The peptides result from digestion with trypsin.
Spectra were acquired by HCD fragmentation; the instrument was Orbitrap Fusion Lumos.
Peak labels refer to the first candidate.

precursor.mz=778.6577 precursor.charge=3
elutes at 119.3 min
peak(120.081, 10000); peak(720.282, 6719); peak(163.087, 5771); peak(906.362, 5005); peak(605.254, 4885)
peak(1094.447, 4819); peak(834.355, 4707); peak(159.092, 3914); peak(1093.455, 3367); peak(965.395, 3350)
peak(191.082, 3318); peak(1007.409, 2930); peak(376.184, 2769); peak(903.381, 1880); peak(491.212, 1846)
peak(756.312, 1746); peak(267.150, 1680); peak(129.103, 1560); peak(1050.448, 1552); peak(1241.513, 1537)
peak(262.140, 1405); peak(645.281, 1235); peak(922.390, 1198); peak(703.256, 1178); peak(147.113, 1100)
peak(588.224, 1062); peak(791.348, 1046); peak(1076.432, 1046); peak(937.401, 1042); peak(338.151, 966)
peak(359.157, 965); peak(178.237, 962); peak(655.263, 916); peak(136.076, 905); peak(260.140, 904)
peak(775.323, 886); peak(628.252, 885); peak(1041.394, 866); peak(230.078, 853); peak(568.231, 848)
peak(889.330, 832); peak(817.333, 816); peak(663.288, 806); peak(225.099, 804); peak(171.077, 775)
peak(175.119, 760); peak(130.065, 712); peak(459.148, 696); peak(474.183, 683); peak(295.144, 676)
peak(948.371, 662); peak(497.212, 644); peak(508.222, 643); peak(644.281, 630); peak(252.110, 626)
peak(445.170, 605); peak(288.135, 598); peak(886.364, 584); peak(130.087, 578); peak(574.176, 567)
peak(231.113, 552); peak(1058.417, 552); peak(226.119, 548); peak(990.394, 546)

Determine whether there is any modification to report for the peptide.
Yes, it bears carbamylation on the N-terminus.

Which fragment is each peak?
147.11 -> y1 +K, 262.14 -> y2 +D, 376.18 -> y3 +N, 491.21 -> y4 +D, 605.25 -> y5 +N, 720.28 -> y6 +D, 906.36 -> y7 +W, 1007.41 -> y8 +T, 1094.45 -> y9 +S, 1241.51 -> y10 +F, 191.08 -> b1 +[Carbamyl]-F, 338.15 -> b2 +F, 663.29 -> b5 +TSH, 834.36 -> b7 +NG, 965.40 -> b8 +M, 1093.46 -> b9 +Q, 129.10 -> y1-H2O, 130.09 -> y1-NH3, 359.16 -> y3-NH3, 474.18 -> y4-NH3, 588.22 -> y5-NH3, 703.26 -> y6-NH3, 889.33 -> y7-NH3, 445.17 -> y7-NH3++, 508.22 -> b4-H2O, 645.28 -> b5-H2O, 817.33 -> b7-NH3, 1076.43 -> b9-NH3, 163.09 -> a1, 937.40 -> a8, 225.10 -> internal SH, 230.08 -> internal DN, 252.11 -> internal HN, 260.14 -> internal TW-CO, 288.14 -> internal TW, 459.15 -> internal DNDN, 120.08 -> imm F, 159.09 -> imm W

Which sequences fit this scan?
[Carbamyl]-FFTSHNGMQFSTWDNDNDK (confidence 90%)